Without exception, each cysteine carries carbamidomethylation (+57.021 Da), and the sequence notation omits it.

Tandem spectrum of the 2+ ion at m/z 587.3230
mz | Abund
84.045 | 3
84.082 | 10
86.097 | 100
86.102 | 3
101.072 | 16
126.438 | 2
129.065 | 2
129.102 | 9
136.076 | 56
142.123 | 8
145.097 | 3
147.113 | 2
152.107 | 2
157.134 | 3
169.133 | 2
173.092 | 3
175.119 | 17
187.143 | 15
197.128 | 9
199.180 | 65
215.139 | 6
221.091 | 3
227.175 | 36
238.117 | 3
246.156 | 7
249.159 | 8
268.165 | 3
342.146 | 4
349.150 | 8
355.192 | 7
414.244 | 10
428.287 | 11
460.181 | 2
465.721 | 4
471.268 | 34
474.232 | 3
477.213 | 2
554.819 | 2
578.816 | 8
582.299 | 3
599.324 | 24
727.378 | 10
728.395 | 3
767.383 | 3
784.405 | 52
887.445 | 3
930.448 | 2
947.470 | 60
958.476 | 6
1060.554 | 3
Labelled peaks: imm. Q-NH3 = 84.045, imm. L/I = 86.097, imm. Q = 101.072, imm. Y = 136.076, y1 = 175.119, a2 = 199.180, YG internal = 221.091, b2 = 227.175, y2 = 246.156, YGQ internal = 349.150, y4 = 414.244, y9-NH3 2+ = 465.721, y5 = 471.268, y9 2+ = 474.232, y6-NH3 = 582.299, y6 = 599.324, y7 = 727.378, y8-NH3 = 767.383, y8 = 784.405, y9-NH3 = 930.448, y9 = 947.470, y10 = 1060.554
Hits:
* LLYGQQGPAAR, secure, 99%
PTMs: none
Mass error: +1.1 ppm
Bond coverage: 9 of 10
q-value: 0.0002
Taxon: Caulobacter vibrioides
Peptide ends: one end was not made by the enzyme
Order not fixed by the main ion series: P8-A9

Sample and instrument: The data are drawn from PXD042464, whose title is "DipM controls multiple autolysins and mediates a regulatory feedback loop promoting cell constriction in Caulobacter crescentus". The biological material was derived from Caulobacter vibrioides. Sample details: strain: NA1000 derivative; material: cells; extract: anti-FLAG co-immunoprecipitation after formaldehyde crosslinking. Enzyme used for proteolysis: trypsin. Instrument: Q Exactive Plus; fragmentation: HCD.